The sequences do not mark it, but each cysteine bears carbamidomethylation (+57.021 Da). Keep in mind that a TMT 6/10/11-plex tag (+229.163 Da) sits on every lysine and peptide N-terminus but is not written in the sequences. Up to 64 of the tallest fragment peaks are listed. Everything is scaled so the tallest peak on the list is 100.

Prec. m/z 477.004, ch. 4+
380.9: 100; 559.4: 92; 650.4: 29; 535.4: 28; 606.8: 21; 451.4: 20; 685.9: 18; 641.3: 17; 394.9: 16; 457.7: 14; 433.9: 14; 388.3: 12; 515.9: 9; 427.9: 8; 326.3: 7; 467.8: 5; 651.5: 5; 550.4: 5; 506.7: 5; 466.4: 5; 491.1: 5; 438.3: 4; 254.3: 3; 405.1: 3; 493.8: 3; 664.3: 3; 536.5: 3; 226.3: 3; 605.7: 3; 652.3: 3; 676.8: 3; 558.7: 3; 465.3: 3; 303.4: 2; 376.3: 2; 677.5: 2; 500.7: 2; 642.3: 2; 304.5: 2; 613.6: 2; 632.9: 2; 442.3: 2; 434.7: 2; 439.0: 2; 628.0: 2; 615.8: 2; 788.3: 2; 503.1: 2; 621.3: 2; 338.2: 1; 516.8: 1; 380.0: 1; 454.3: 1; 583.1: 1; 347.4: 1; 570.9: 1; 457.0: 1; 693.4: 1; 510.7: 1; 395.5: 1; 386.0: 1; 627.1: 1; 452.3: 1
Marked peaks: [(376.3, "y1 +K"), (326.3, "y3 2+ +CD"), (451.4, "y5 2+ +LH"), (515.9, "y6 2+ +E"), (606.8, "y8 2+ +LS[Dehydrated]"), (650.4, "y9 2+ +S"), (433.9, "y9 3+"), (685.9, "y10 2+ +A"), (457.7, "y10 3+"), (388.3, "b2 +GT"), (535.4, "b3 +F"), (438.3, "b7 2+"), (559.4, "b9 2+ +EL"), (641.3, "y9-H2O 2+"), (394.9, "y4 2+ or b6-H2O 2+"), (536.5, "b3 isotope")]
Proposed peptide: GTFASLS[Dehydrated]ELHCDK - 60% / GTFAS[Dehydrated]LSELHCDK - 20% / GTFASLSE[Dehydrated]LHCDK - 5%
Same sequence; the site is what is uncertain.

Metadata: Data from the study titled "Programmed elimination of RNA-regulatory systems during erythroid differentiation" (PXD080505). Species listed for the study: Homo sapiens and Mus musculus. Sample conditions: material: sorted blood reticulocytes; method: TMT multiplexed, SPS-MS3 with FAIMS; fraction: BPRP fraction 08. Proteins were subjected to digestion with trypsin. Fragmentation was done with CID. Expect fragment mass errors of up to 0.5 m/z.